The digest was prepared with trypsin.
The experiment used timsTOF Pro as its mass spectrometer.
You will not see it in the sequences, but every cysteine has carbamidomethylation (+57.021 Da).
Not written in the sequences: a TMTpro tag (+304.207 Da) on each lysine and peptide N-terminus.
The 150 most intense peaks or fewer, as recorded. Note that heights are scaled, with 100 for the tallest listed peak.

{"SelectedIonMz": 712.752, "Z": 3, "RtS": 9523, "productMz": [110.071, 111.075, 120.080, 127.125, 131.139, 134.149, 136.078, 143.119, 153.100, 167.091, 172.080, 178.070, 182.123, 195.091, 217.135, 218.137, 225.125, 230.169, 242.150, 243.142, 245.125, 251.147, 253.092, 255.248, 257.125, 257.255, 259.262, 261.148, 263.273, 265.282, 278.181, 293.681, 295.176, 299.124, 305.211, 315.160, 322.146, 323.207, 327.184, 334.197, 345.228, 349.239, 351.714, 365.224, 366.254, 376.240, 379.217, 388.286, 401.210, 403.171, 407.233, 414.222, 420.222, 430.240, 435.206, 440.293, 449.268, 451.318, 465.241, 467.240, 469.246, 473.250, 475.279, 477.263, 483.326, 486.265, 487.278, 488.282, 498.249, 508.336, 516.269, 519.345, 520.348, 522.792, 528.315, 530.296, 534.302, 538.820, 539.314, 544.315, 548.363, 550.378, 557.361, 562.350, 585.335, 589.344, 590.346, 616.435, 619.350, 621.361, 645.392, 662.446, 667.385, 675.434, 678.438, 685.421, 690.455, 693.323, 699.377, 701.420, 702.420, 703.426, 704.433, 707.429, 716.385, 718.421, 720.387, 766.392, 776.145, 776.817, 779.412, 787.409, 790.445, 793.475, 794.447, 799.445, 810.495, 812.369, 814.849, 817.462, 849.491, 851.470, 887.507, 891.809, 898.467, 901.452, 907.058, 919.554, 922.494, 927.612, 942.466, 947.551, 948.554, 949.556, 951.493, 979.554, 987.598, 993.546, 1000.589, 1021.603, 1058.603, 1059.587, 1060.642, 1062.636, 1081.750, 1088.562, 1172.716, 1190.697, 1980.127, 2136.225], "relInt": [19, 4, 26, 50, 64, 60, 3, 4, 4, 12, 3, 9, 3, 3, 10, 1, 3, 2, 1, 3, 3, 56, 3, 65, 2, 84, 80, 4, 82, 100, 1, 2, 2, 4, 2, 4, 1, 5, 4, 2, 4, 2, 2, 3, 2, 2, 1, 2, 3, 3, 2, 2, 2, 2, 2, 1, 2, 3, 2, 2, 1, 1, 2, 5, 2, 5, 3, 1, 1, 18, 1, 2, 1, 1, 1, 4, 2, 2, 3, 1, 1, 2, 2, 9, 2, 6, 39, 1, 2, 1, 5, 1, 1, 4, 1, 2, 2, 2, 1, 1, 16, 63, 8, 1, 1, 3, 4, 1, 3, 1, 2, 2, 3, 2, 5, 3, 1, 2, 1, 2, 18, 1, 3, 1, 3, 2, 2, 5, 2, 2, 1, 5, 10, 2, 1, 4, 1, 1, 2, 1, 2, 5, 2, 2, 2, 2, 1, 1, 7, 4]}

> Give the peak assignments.
110.071 immonium H
111.075 immonium H M+1
120.080 immonium F
127.125 reporter ion
131.139 reporter ion
134.149 reporter ion
323.207 y3(2+)
351.714 y4(2+)
449.268 a2
451.318 y1
477.263 b2
508.336 y2
530.296 y7-NH3(2+)
538.820 y7(2+)
562.350 a3
585.335 int(PFLQV)
590.346 b3
645.392 y3
675.434 a4
685.421 b4-H2O
702.420 y4
703.426 b4
704.433 b4 M+1
849.491 y5
919.554 a6
947.551 b6
948.554 y6
949.556 y6 M+1
1059.587 y7-NH3
1060.642 b7

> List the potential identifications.
DGIIPFLQVFGHGK (99%)

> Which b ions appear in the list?
b2, b3, b4, b6 and b7.